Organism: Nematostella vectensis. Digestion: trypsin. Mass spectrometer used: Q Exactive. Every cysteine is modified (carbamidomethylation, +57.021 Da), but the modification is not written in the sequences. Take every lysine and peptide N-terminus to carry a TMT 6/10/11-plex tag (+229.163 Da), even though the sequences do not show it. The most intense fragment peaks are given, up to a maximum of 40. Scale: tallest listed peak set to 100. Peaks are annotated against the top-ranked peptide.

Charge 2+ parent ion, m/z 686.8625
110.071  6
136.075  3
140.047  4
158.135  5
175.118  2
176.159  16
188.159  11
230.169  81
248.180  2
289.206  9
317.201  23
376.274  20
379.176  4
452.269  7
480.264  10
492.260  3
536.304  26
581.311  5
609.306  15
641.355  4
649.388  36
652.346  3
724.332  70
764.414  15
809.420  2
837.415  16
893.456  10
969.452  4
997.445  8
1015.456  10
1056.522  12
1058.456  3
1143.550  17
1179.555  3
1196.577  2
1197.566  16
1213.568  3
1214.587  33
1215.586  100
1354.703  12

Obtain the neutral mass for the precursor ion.
That works out to 1371.710 Da: (m/z − 1.00728) × 2.

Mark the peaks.
230.17 → intact tag
724.33 → b4
649.39 → y3
536.30 → y2
317.20 → b1
376.27 → y1
837.42 → b5
764.41 → y4
609.31 → b3
1056.52 → y6
480.26 → b2
893.46 → y5
289.21 → a1
997.45 → b6
452.27 → a2
581.31 → a3
969.45 → a6
136.08 → imm(Y)
809.42 → a5

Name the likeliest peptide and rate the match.
SYEDICK
Assignment confidence: almost certain, 99%

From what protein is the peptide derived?
UspA domain-containing protein (NEMVEDRAFT_v1g130660, A7ST34), residues 78 to 84.

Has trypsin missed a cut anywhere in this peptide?
No.

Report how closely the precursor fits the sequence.
The expected m/z is 686.8628, making the error -0.4 ppm.

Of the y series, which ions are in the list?
y1, y2, y3, y4, y5 and y6.